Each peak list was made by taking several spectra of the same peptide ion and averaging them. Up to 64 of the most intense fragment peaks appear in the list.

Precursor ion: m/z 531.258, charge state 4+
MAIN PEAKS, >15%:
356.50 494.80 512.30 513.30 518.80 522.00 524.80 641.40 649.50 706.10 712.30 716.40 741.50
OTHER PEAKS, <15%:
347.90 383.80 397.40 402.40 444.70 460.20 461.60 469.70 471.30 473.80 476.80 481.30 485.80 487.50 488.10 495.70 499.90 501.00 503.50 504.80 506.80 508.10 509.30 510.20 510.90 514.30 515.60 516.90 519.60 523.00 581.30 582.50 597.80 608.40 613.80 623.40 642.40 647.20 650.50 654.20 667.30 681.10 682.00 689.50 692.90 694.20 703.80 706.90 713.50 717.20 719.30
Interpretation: SRDELDPHLYAIAEDSYK
Confidence: very strong, 99%
Mods: none
Elemental formula: C93H140N24O33
Calculated monoisotopic mass: 2121.0015 Da
Matched intensity: 49%
Cleavages seen: 5 of 17
Order taken from the database: S1-D6, P7-A11, D15-K18
Assignments:
512.30 → y4
641.40 → y5
712.30 → y6
716.40 → b6
649.50 → b11++
706.10 → b12++
741.50 → b13++
494.80 → b13+++
642.40 → y5 isotope

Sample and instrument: Taxonomy: Schizosaccharomyces pombe. The technique used to fragment the peptides was CID. Expect fragment mass errors of up to 0.5 m/z.